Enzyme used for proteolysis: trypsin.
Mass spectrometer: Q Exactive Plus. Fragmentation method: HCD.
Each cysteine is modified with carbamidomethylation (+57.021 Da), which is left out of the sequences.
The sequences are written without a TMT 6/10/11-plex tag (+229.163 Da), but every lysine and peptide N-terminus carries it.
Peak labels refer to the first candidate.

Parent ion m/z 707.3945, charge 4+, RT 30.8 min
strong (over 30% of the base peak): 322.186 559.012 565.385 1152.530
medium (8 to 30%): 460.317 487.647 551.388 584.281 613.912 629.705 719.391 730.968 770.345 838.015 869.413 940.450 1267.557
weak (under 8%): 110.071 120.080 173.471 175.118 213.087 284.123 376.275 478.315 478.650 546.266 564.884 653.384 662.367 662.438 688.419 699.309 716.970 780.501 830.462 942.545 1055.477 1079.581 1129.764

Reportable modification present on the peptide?
No, there is none to report.

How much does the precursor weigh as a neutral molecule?
The neutral mass is 2825.549 Da, from (m/z − 1.00728) × 4.

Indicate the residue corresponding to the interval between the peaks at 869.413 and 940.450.
Observed difference: 71.037. Matching residue: alanine (A). Residue mass: 71.037.

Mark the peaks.
H immonium 110.071
F immonium 120.080
y1 175.118
int DP 213.087
int PDA 284.123
y2 322.186
b6 2+ 460.317
b11 3+ 487.647
int PPHVD 546.266
b13 3+ 559.012
b8 2+ 565.385
y4 584.281
b9 2+ 613.912
b15 3+ 629.705
b16 3+ 653.384
b10 2+ 662.438
y5 699.309
b11 2+ 730.968
y6 770.345
b12 2+ 780.501
b13 2+ 838.015
y7 869.413
y8 940.450
y9 1055.477
b8 1129.764
y10 1152.530
y11 1267.557

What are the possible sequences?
{"IIRPPLPLPPHVDPDAVADFDFR": "99%"}

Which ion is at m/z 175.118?
At m/z 175.118 the ion is y1, which denotes the last residue (R), charge 1+.

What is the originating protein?
SURF1-like protein (CTHT_0013070, G0S1C1, Chaetomium thermophilum), residues 130 to 152.

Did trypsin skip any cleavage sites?
No.